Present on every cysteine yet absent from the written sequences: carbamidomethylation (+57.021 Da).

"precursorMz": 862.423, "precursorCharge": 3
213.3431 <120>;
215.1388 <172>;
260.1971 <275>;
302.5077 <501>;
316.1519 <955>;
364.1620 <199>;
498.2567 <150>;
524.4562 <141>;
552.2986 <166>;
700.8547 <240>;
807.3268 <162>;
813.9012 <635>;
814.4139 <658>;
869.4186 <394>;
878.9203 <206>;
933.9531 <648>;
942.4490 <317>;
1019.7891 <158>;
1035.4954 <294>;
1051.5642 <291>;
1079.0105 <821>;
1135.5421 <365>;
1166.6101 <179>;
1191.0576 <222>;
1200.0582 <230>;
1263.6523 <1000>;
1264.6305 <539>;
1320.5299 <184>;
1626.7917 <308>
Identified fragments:
m/z 1263.6523: y11
m/z 316.1519: b3
m/z 1079.0105: y18++
m/z 933.9531: y16-NH3++
m/z 813.9012: y14++
m/z 869.4186: y15-H2O++
m/z 1135.5421: y19++
m/z 942.4490: y16++
m/z 1626.7917: y14
m/z 1035.4954: y17++
m/z 1051.5642: y9
m/z 260.1971: y2
m/z 700.8547: y12++
m/z 1200.0582: y20++
m/z 1191.0576: y20-H2O++
m/z 364.1620: internal-PEH
m/z 1166.6101: y10
m/z 215.1388: internal-IT
m/z 552.2986: y4
m/z 498.2567: b5-H2O
Interpretation: SVELSWQEPEHPN(+0.98)GVITEYEIK
Assignment confidence: 0.98
Calculated monoisotopic mass: 2584.2333 Da
Explained intensity: 75%
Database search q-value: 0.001
Protein's organism: Homo sapiens
Neutral mass: 2584.247 Da
Order taken from the database: S1-V2, Q7-E8, P9-E10, G14-E18, Y19-E20, I21-K22

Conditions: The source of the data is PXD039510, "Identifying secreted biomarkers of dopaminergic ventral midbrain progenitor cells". Sample from Homo sapiens. Experimental condition: method: label-free LC-MS/MS, Q Exactive HF-X. Proteins were subjected to digestion with trypsin. Fragmentation was carried out by HCD.